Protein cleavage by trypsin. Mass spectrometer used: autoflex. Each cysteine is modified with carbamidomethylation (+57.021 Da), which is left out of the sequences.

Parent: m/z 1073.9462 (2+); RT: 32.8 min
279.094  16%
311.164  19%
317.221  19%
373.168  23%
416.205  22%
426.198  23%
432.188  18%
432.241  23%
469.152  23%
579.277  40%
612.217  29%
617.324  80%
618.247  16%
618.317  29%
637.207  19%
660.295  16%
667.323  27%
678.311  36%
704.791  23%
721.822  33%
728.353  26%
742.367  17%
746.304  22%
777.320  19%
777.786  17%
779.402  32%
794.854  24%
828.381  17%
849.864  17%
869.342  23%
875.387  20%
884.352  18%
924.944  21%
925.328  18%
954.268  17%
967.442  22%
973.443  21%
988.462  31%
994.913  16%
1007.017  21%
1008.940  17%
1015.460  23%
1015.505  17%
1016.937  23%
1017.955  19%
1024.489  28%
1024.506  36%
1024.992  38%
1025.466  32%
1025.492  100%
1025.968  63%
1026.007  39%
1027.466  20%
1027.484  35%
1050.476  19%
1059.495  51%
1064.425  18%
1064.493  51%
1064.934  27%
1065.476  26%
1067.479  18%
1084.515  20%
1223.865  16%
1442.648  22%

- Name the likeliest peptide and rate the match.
  DSLGAYAS[Phospho]QDANEQGQDLGK
Certainty: 0.99

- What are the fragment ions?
  317.221 is y3, 373.168 is b4, 426.198 is b5-H2O, 432.241 is y4, 617.324 is y6, 660.295 is b7-H2O, 678.311 is b7, 721.822 is y14-H3PO4 2+, 728.353 is y7-NH3, 875.387 is b9-H3PO4, 967.442 is y19-H3PO4 2+, 988.462 is y9, 1059.495 is y10, 1064.934 is p-H2O 2+, 1442.648 is y14-H3PO4

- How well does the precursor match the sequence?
  Since the calculated m/z is 1073.9499, the error works out to -3.4 ppm.

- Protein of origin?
  182 kDa tankyrase-1-binding protein (TNKS1BP1, Q9C0C2), residues 892 to 911.

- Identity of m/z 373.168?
  You are looking at b4 at m/z 373.168, which corresponds to the first 4 residues (DSLG), charge 1+.

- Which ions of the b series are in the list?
  b4 and b7.